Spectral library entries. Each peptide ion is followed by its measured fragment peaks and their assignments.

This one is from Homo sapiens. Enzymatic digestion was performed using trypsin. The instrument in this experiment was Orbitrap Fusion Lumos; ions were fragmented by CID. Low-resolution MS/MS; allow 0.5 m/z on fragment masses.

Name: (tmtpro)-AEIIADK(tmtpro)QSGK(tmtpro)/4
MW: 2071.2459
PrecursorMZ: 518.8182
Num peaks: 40
280.93 56
323.13 12
362.13 21 y4++
366.07 31
366.67 14
388.13 21
401.67 28 b5++
402.20 17
450.47 98
450.80 63
451.07 45 y1
487.73 34
488.07 20
493.27 14
493.47 17
499.13 17
499.53 12
501.00 18
501.20 26
503.00 51
504.13 13
508.20 76 y2
509.53 25
510.20 100
510.73 12
512.07 25
512.73 14
513.33 13
566.20 24
595.27 33 y3
596.20 12 y3 iso1
618.20 38 b3
619.20 17 b3 iso1
675.27 42 b7++
675.73 27
676.13 14
676.40 12
723.33 17 y4
731.27 13 b4
739.27 12 b8++
Posterior probability: 0.99